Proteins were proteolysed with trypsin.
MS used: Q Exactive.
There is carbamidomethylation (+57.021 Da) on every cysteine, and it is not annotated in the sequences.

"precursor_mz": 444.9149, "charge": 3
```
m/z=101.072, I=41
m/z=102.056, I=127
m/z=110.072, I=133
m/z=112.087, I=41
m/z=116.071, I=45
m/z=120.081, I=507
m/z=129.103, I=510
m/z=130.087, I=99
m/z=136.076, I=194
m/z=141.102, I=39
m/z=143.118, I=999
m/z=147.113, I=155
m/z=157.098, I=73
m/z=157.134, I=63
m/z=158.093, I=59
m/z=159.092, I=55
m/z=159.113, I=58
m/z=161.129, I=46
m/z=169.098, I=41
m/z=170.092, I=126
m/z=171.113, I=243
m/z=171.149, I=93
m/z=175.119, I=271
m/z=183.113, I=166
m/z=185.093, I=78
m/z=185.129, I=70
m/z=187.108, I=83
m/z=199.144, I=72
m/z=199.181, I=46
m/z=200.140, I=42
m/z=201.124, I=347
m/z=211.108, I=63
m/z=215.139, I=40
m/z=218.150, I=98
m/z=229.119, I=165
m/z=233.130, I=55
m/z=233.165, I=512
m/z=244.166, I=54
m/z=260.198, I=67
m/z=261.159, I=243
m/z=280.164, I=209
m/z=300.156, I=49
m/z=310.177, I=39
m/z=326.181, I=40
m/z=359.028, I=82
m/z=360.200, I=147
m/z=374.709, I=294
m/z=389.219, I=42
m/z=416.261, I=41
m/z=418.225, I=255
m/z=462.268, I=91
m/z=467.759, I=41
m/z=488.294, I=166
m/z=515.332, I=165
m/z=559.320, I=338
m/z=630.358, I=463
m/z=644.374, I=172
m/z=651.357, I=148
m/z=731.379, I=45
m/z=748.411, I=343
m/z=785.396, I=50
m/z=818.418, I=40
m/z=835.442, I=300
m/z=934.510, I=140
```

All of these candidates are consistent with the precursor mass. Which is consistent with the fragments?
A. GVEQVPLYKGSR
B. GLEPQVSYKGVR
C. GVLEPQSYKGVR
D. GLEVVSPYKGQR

D = GLEVVSPYKGQR.

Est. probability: 99%
What each peak is: [(101.072, "imm(Q)"), (102.056, "imm(E)"), (112.087, "imm(R-NH3)"), (136.076, "imm(Y)"), (143.118, "a2"), (158.093, "y1-NH3"), (171.113, "b2"), (175.119, "y1"), (300.156, "b3"), (326.181, "y5²⁺"), (360.200, "y3"), (374.709, "y6²⁺"), (389.219, "internal-PYK"), (418.225, "y7²⁺"), (467.759, "y8²⁺"), (488.294, "y4"), (651.357, "y5"), (731.379, "y6-NH3"), (748.411, "y6"), (818.418, "y7-NH3"), (835.442, "y7"), (934.510, "y8")]